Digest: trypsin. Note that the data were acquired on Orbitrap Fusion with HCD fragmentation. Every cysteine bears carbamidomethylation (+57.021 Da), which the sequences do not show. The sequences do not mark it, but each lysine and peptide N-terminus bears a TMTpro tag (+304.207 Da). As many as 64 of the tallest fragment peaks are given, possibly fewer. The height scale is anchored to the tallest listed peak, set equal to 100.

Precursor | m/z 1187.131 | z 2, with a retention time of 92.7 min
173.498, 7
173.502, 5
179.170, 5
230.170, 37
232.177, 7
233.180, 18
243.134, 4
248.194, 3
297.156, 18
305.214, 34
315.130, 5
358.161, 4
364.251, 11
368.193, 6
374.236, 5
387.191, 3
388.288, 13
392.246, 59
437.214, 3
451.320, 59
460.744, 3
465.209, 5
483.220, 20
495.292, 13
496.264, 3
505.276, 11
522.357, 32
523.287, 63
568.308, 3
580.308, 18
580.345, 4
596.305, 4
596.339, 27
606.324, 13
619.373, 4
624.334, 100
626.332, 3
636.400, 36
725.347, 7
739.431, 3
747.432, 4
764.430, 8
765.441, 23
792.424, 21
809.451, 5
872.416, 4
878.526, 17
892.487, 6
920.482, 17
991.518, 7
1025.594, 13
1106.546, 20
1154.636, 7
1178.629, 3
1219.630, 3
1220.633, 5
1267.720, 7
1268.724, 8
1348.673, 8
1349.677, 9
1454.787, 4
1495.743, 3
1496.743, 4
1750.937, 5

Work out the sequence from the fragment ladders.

The precursor has m/z 1187.131 and charge 2+, which gives a neutral mass of 2372.247 Da.

y series | from C-terminus | start H2O + H+ (19.018):
y1 451.320: +432.302 = K(+304.21)
y2 522.357: +71.037 = A
y3 636.400: +114.043 = N
y4 765.441: +129.041 = E
y5 878.526: +113.085 = L/I
y6 1025.594: +147.068 = F
y7 1154.636: +129.042 = E
y8 1267.720: +113.084 = L/I
From the last y ion up to MH+: 1105.53 = a stretch of undetermined residues

b series read N-terminus first; origin at a proton (1.007):
b1 392.246: +391.239 = S with the terminal +304.21
b2 523.287: +131.041 = M
b3 624.334: +101.047 = T
b5 792.424: +168.090 = a gap that may be A + P (this step gives no order)
b6 920.482: +128.058 = Q
b7 991.518: +71.036 = A
b8 1106.546: +115.028 = D
b9 1219.630: +113.084 = L/I
b10 1348.673: +129.043 = E
b11 1495.743: +147.070 = F

Together the steps give SMT<gap 168.090>QADLEFLENAK, with each open stretch written as its mass. Mass does not tell L from I, so L stands for either.

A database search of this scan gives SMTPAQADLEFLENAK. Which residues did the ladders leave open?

168.090 Da is PA, whose residues add up to 168.090.
Its calculated mass is 2372.254 Da, and the precursor gives 2372.247.

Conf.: 99%
Matched peaks: 451.320 [y1], 522.357 [y2], 636.400 [y3], 765.441 [y4], 878.526 [y5], 1025.594 [y6], 1154.636 [y7], 1267.720 [y8], 392.246 [b1], 523.287 [b2], 624.334 [b3], 792.424 [b5], 920.482 [b6], 991.518 [b7], 1106.546 [b8], 1219.630 [b9], 1348.673 [b10], 1495.743 [b11], 619.373 [y3-NH3], 747.432 [y4-H2O], 505.276 [b2-H2O], 606.324 [b3-H2O], 364.251 [a1], 495.292 [a2], 596.339 [a3], 764.430 [a5], 892.487 [a6], 1178.629 [prec-NH3^2+], 243.134 [int. LE], 297.156 [int. PAQ], 315.130 [int. QAD], 358.161 [int. DLE], 368.193 [int. PAQA], 483.220 [int. PAQAD], 596.305 [int. PAQADL], 305.214 [whole tag], 1220.633 [b9 13C], 1268.724 [y8 13C], 1349.677 [b10 13C], 1496.743 [b11 13C]